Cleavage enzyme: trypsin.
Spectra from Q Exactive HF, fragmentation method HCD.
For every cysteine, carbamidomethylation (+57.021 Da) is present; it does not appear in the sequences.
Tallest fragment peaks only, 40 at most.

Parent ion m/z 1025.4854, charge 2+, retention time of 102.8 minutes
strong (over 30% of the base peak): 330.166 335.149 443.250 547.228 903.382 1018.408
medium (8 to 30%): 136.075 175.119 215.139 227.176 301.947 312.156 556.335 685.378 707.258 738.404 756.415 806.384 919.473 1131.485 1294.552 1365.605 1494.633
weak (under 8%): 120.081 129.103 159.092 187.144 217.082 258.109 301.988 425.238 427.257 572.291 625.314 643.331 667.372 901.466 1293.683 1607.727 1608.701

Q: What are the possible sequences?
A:
* DTILIEAYIDPVCPDCR, 0.99

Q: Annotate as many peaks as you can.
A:
136.075  Y immonium
175.119  y1
187.144  internal-TI-CO
215.139  internal-TI
217.082  b2
227.176  internal-IL
312.156  b3-H2O
330.166  b3
335.149  y2
425.238  b4-H2O
427.257  internal-LIEA
443.250  b4
547.228  y4
556.335  b5
667.372  b6-H2O
685.378  b6
707.258  y5
738.404  b7-H2O
756.415  b7
901.466  b8-H2O
903.382  y7
919.473  b8
1018.408  y8
1131.485  y9
1294.552  y10
1365.605  y11
1494.633  y12
1607.727  y13

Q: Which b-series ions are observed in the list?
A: b2, b3, b4, b5, b6, b7 and b8.